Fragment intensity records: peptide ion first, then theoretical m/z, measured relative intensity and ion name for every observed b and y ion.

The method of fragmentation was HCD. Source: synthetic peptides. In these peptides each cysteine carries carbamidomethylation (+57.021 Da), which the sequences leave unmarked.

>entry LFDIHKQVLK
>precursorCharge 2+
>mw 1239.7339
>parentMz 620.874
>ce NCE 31
m/e  I(rel)  label
147.1128  650  y1
260.1969  540  y2
261.1598  370  b2
359.2653  140  y3
376.1867  1000  b3
376.7425  310  y6^2
433.2845  480  y7^2
441.7452  80  b7^2
487.3239  330  y4
489.2708  40  b4
490.7980  660  y8^2
547.8215  170  b9^2
564.3322  850  y9^2
615.4188  560  y5
626.3297  230  b5
752.4777  960  y6
754.4246  150  b6
865.5618  280  y7
882.4832  240  b7
980.5887  870  y8
981.5516  810  b8
1094.6357  290  b9
1127.6571  120  y9

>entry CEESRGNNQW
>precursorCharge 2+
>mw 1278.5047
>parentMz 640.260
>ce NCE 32
m/e  I(rel)  label
205.0972  450  y1
290.0805  860  b2
333.1557  100  y2
417.1640  90  b7^2
419.1231  300  b3
474.1854  650  b8^2
538.2147  380  b9^2
662.2562  240  b5
719.2777  80  b6
774.3641  100  y6
833.3206  530  b7
861.3962  410  y7
947.3636  1000  b8
990.4388  830  y8
1075.4221  820  b9
1119.4813  170  y9

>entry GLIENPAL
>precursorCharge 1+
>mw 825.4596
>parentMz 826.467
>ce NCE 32
m/e  I(rel)  label
171.1128  80  b2
203.1390  60  y2
284.1969  270  b3
300.1918  1000  y3
413.2395  90  b4
414.2347  160  y4
527.2824  60  b5
624.3351  40  b6

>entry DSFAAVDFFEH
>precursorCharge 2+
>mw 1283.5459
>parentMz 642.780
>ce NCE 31
m/e  I(rel)  label
156.0768  545  y1
203.0663  222  b2
285.1194  293  y2
350.1347  505  b3
421.1718  313  b4
432.1878  313  y3
492.2089  212  b5
579.2562  303  y4
694.2831  545  y5
793.3515  687  y6
864.3887  1000  y7
935.4258  707  y8
1082.4941  91  y9

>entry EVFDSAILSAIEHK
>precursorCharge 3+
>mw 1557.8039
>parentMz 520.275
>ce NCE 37
m/e  I(rel)  label
147.1128  70  y1
229.1183  110  b2
263.6528  10  y4^2
284.1717  550  y2
299.1714  30  y5^2
342.6874  40  y6^2
376.1867  30  b3
399.2294  60  y7^2
413.2143  230  y3
455.7715  50  y8^2
491.2137  20  b4
491.2900  50  y9^2
526.2984  210  y4
534.8060  50  y10^2
592.3195  30  y11^2
597.3355  310  y5
649.2828  50  b6
684.3675  1000  y6
797.4516  880  y7
910.5356  250  y8
981.5728  80  y9
1068.6047  70  y10
1183.6317  30  y11

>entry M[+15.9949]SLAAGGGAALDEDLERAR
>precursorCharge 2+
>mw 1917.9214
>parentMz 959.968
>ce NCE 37
m/e  I(rel)  label
175.1190  540  y1
235.0747  780  b2
246.1561  390  y2
348.1588  770  b3
402.2572  340  y3
419.1959  130  b4
558.7858  100  y9^2
594.3044  60  y10^2
629.8229  110  y11^2
644.3839  1000  y5
658.3337  80  y12^2
686.8444  160  y13^2
715.3552  270  y14^2
750.8737  150  y15^2
759.4108  200  y6
786.3923  250  y16^2
842.9343  290  y17^2
886.4503  410  y18^2
888.4534  670  y7
1003.4803  130  y8
1031.4827  60  b12
1116.5643  90  y9
1187.6014  80  y10
1429.7030  240  y14
1500.7401  190  y15

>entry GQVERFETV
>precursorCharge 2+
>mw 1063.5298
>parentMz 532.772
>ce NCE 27
m/e  I(rel)  label
118.0863  190  y1
186.0873  900  b2
219.1339  560  y2
285.1557  130  b3
348.1765  10  y3
414.1983  20  b4
423.7089  40  b7^2
440.2322  50  y7^2
474.2327  120  b8^2
570.2994  90  b5
651.3461  120  y5
717.3679  80  b6
780.3887  550  y6
846.4105  570  b7
879.4570  1000  y7
947.4581  240  b8

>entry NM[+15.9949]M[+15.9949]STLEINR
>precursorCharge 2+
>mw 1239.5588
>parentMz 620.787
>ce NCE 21
m/e  I(rel)  label
175.1190  150  y1
262.0856  830  b2
289.1619  760  y2
402.2459  480  y3
409.1210  290  b3
496.1530  190  b4
531.2885  730  y4
563.7652  450  y9^2
597.2007  140  b5
644.3726  570  y5
710.2848  160  b6
745.4203  420  y6
832.4523  710  y7
839.3274  150  b7
952.4114  260  b8
979.4877  1000  y8
1066.4543  60  b9

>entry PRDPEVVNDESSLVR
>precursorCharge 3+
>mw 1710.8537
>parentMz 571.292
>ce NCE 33
m/e  I(rel)  label
175.1190  210  y1
274.1874  70  y2
298.1454  160  b5^2
347.6796  160  b6^2
369.1881  110  b3
387.2714  80  y3
397.2138  40  b7^2
454.2352  20  b8^2
466.2408  20  b4
474.3035  170  y4
511.7487  50  b9^2
561.3355  520  y5
576.2700  10  b10^2
595.2834  740  b5
690.3781  310  y6
694.3519  1000  b6
769.3783  10  b14^2
793.4203  230  b7
805.4050  330  y7
907.4632  50  b8
919.4479  560  y8
1018.5164  90  y9
1022.4902  40  b9

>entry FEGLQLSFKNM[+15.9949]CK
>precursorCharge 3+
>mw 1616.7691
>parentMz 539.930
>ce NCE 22
m/e  I(rel)  label
277.1183  200  b2
334.1397  20  b3
522.2543  20  y8^2
586.2836  50  y9^2
642.8256  30  y10^2
671.3363  1000  y11^2
735.8576  210  y12^2